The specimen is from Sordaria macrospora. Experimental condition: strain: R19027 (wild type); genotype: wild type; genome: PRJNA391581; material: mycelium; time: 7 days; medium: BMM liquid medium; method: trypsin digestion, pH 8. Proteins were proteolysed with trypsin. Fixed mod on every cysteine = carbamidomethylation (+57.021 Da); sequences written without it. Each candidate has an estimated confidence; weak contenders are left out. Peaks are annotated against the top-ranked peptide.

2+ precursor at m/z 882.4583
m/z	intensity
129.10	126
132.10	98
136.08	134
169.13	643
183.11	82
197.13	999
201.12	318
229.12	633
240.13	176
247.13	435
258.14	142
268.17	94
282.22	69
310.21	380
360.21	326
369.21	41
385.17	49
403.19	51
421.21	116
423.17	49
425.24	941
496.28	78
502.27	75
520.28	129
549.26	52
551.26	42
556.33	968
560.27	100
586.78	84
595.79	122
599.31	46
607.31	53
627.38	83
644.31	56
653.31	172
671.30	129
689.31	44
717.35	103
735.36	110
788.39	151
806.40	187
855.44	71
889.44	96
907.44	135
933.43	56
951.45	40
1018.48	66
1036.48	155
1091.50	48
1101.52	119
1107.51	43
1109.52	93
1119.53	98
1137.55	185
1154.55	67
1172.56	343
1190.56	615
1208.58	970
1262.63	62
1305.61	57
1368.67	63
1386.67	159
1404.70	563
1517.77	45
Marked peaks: 132.10 is y1; 247.13 is y2; 360.21 is y3; 556.33 is y5; 627.38 is y6; 258.14 is b2; 421.21 is b3; 520.28 is b4; 607.31 is b5; 735.36 is b7; 806.40 is b8; 907.44 is b9; 1036.48 is b10; 1137.55 is b11; 1208.58 is b12; 1305.61 is b13; 653.31 is b13(2+); 1404.70 is b14; 1517.77 is b15; 229.12 is y2-18; 240.13 is b2-18; 403.19 is b3-18; 502.27 is b4-18; 717.35 is b7-18; 788.39 is b8-18; 889.44 is b9-18; 1018.48 is b10-18; 1119.53 is b11-18; 560.27 is b11-18(2+); 1190.56 is b12-18; 595.79 is b12-18(2+); 644.31 is b13-18(2+); 1386.67 is b14-18; 169.13 is PV-28 internal; 197.13 is PV internal; 268.17 is APV internal; 310.21 is PVI internal; 369.21 is TAPV internal; 425.24 is PVID internal; 136.08 is Y immonium
Suggested sequence: EKYVSGAATETAPVIDL
Reliability: 99%
Modified residues: none
Chemical formula: C78H126N18O28
Precursor mass error: +1.8 ppm
Matched intensity: 83%
Precursor neutral mass: 1762.902 Da
Peptide ends: one end was not made by the enzyme